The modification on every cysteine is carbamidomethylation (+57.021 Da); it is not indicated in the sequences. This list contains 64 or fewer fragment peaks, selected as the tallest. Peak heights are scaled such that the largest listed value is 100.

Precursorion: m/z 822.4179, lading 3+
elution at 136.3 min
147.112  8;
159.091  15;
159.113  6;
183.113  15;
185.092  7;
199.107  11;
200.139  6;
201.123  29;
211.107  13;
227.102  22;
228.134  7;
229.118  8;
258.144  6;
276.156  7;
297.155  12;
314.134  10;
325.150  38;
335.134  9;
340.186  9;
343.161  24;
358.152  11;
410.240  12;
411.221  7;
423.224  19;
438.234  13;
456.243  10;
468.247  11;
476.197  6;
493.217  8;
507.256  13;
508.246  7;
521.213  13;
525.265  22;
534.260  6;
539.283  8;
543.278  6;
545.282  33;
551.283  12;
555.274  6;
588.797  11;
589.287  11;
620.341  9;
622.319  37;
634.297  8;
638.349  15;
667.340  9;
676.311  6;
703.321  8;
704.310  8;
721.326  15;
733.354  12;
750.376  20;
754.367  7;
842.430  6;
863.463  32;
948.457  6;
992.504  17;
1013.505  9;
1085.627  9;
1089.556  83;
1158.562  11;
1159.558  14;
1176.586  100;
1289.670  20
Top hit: EVNLSIWGNYISPELQAQFEK
Assignment confidence: high
Mods: none
Protein match: Uncharacterized protein (B9G79_11670, A0A1Z3N9Q2)
Organism: Bdellovibrio bacteriovorus
Precursor neutral mass: 2464.232 Da
Residues the ladder does not order: E1-V2, I6-N9, Y10-I11
Annotation:
147.112  8 y1;
159.091  15 imm(W);
159.113  6 unassigned;
183.113  15 unassigned;
185.092  7 int. SP;
199.107  11 int. PE-CO;
200.139  6 int. NL-CO;
201.123  29 a2;
211.107  13 b2-H2O;
227.102  22 int. PE;
228.134  7 int. NL;
229.118  8 b2;
258.144  6 y2-H2O;
276.156  7 y2;
297.155  12 unassigned;
314.134  10 int. SPE;
325.150  38 b3-H2O;
335.134  9 int. GNY;
340.186  9 int. PEL;
343.161  24 b3;
358.152  11 int. WGN;
410.240  12 unassigned;
411.221  7 unassigned;
423.224  19 y3;
438.234  13 b4-H2O;
456.243  10 b4;
468.247  11 int. PELQ;
476.197  6 unassigned;
493.217  8 unassigned;
507.256  13 unassigned;
508.246  7 unassigned;
521.213  13 int. WGNY;
525.265  22 b5-H2O;
534.260  6 y4-NH3;
539.283  8 int. PELQA;
543.278  6 b5;
545.282  33 y9 2+;
551.283  12 y4;
555.274  6 unassigned;
588.797  11 y10 2+;
589.287  11 unassigned;
620.341  9 unassigned;
622.319  37 y5;
634.297  8 unassigned;
638.349  15 b6-H2O;
667.340  9 int. PELQAQ;
676.311  6 unassigned;
703.321  8 unassigned;
704.310  8 unassigned;
721.326  15 unassigned;
733.354  12 y6-NH3;
750.376  20 y6;
754.367  7 unassigned;
842.430  6 unassigned;
863.463  32 y7;
948.457  6 unassigned;
992.504  17 y8;
1013.505  9 b9;
1085.627  9 unassigned;
1089.556  83 y9;
1158.562  11 b10-H2O;
1159.558  14 b10-H2O iso1;
1176.586  100 unassigned;
1289.670  20 unassigned

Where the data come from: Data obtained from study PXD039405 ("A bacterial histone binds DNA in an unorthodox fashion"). Conditions of this sample: organism: Bdellovibrio bacteriovorus; material: cells; extract: whole cell extract; method: Q Exactive, HCD, 120 min gradient. Protein digestion was performed with trypsin. Fragmented using HCD.